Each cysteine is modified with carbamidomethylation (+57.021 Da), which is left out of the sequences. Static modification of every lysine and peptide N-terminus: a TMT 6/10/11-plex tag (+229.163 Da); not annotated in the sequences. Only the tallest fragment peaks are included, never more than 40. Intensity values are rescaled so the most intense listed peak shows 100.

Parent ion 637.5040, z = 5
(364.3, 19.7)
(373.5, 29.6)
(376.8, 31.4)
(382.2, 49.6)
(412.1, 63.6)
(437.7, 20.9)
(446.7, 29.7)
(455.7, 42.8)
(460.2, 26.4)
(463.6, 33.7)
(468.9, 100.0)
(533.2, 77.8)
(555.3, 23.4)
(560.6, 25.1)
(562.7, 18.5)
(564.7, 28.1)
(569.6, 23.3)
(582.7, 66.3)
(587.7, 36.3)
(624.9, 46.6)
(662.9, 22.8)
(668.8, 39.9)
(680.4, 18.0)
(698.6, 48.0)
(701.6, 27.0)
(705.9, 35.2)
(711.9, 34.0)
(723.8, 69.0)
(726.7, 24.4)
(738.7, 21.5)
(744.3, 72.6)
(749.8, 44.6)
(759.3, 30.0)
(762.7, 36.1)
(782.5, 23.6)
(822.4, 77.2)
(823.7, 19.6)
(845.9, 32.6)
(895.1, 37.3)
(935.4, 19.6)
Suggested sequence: NYSEVIEVDES[+79.9663]DVEEDIFPTTSK (confidence 0.85)
Precursor error: -0.0 ppm; Matched intensity: 23%; Observed mass: 3182.484 Da; Residues the ladder does not order: N1-E4, V5-V13, D16-I17, P19-T20
What each peak is: 723.8 -> b4; 382.2 -> y5++; 455.7 -> y6++; 895.1 -> b13++; 762.7 -> y5; 463.6 -> y2; 376.8 -> y1; 564.7 -> y3; 569.6 -> y8++

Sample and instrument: Organism(s): Homo sapiens. Recorded for this sample: strain: HEK293T; material: cells; extract: phosphopeptide enrichment (Fe-NTA); fraction: 3. Proteins were proteolysed with trypsin. Fragmentation by CID; spectra measured on Orbitrap Fusion Lumos. Fragment masses are of low resolution, good to about 0.5 m/z.